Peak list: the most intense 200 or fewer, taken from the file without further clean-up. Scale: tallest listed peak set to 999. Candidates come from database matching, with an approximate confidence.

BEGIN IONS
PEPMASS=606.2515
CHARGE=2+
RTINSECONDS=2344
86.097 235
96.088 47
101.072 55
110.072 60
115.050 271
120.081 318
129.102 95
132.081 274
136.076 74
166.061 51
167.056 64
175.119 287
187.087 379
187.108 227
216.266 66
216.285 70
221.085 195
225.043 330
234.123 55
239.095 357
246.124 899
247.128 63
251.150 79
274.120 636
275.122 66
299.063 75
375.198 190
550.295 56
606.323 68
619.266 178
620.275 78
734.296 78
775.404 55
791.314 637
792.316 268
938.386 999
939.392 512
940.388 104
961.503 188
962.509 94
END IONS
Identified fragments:
y1	175.119
y3	375.198
y5	619.266
y6	734.296
y7	791.314
y8	938.386
b2	274.120
a2	246.124
imm. F	120.081
a2 isotope	247.128
b2 isotope	275.122
y5 isotope	620.275
y7 isotope	792.316
y8 isotope	939.392
y8 2nd isotope	940.388
Interpretation: SWFGDEDAER (prob. 99%)
Theoretical neutral mass: 1210.4891 Da | Precursor mass error: -0.5 ppm | Matched intensity: 60% | Order not fixed by the main ion series: S1-W2, E6-D7, A8-E9

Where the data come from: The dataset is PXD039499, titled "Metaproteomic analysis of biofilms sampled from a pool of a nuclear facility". Conditions of this sample: organism: biofilm bacterial community (Sphingomonas, Caulobacter, Acidovorax); material: biofilm scraped from pool wall; setting: storage pool for radioactive materials in a nuclear facility. Protease used: trypsin. Measured on Q Exactive HF.